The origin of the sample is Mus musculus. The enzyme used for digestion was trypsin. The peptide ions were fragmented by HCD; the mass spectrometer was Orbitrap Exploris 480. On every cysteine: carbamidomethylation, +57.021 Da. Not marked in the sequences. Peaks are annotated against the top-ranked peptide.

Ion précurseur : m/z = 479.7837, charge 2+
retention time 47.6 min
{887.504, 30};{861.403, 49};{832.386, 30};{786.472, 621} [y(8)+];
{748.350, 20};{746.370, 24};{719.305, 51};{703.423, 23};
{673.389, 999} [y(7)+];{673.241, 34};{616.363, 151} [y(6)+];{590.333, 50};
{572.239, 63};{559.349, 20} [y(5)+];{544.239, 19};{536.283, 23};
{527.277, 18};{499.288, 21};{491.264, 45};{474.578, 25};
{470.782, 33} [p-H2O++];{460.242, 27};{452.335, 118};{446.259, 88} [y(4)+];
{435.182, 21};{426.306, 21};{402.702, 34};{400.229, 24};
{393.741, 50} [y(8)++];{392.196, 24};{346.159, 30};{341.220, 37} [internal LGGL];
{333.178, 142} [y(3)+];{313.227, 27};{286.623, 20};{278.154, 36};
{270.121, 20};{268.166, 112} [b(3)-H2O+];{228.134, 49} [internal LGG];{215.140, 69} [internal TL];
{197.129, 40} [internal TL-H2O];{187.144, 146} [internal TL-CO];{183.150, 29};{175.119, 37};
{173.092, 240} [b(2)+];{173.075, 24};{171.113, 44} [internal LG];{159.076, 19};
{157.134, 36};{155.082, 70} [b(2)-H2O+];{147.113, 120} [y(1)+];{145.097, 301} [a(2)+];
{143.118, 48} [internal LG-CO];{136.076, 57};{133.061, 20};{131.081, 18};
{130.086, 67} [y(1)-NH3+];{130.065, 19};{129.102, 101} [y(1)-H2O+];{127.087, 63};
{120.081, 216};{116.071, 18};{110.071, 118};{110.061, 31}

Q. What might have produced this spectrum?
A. ATLGGLLGEK - very high
Probably mixed in: EWHHFLVVNMK (3+), giving 278.15 y(2)+, 392.20 y(3)+, 491.26 y(4)+, 590.33 y(5)+, 703.42 y(6)+